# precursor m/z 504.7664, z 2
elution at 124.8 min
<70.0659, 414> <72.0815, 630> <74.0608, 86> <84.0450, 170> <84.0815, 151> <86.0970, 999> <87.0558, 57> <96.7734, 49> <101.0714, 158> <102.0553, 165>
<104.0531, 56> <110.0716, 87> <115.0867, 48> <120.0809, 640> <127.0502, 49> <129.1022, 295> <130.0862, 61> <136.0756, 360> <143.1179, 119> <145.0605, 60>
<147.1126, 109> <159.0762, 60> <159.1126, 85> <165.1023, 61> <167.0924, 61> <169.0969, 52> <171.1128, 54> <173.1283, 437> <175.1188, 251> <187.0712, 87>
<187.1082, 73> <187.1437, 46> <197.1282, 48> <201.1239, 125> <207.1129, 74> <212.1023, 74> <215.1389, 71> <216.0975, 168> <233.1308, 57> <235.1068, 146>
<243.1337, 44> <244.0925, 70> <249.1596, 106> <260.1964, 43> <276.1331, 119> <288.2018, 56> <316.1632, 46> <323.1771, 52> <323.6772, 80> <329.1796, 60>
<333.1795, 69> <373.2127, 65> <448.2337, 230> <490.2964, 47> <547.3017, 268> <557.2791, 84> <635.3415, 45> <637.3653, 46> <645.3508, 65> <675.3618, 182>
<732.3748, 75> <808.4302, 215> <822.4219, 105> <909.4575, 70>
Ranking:
* VSFQVAMAR - 0.99
PTMs: none
Calculated mass: 1007.5222 Da
Precursor mass error: -4.0 ppm
Share of listed intensity explained: 33%
Backbone bonds with an ion: 6 of 8
Order not shown by the fragments: A6-A8
Fragment assignments: 72.0815: immonium V; 84.0450: immonium Q-NH3; 101.0714: immonium Q; 104.0531: immonium M; 120.0809: immonium F; 159.1126: a2; 169.0969: b2-H2O; 175.1188: y1; 187.1082: b2; 316.1632: b3-H2O; 448.2337: y4; 547.3017: y5; 675.3618: y6; 822.4219: y7; 909.4575: y8

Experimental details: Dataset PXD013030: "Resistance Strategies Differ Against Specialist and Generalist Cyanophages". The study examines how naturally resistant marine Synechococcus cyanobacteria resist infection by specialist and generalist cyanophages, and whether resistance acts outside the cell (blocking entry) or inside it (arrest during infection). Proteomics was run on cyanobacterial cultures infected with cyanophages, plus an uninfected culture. Recorded for this sample: organism: Synechococcus; treatment: cyanophage infection. Digested with trypsin. Instrument and fragmentation method: Q Exactive, HCD.